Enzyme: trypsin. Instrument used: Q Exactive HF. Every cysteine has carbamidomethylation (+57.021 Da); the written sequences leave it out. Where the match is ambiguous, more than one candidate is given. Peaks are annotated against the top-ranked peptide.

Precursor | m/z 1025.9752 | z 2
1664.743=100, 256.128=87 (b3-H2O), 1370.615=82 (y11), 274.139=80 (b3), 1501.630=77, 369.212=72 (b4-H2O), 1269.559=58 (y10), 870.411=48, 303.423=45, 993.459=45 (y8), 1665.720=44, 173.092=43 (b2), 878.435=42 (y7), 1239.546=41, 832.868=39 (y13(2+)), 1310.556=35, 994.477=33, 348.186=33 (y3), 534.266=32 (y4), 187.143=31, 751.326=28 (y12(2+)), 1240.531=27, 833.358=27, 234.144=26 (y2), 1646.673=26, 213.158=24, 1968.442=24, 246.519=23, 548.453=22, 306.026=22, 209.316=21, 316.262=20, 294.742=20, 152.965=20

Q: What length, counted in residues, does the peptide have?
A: 17 amino acid residues.

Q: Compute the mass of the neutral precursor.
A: 2049.936 Da, where the mass equals 2 times (m/z − 1.00728).

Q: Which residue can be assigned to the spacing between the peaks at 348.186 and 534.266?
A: They sit 186.080 apart, and that matches tryptophan (W) (residue mass 186.079).

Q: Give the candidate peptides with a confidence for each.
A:
- TATIYMTFEN[Deamidated]SKEWNSK (99%)

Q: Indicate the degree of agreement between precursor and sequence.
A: Error +0.2 ppm vs. calculated m/z 1025.9750.

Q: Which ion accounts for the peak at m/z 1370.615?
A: Assignment for m/z 1370.615: y11, i.e. the last 11 residues (TFENSKEWNSK), charge 1+.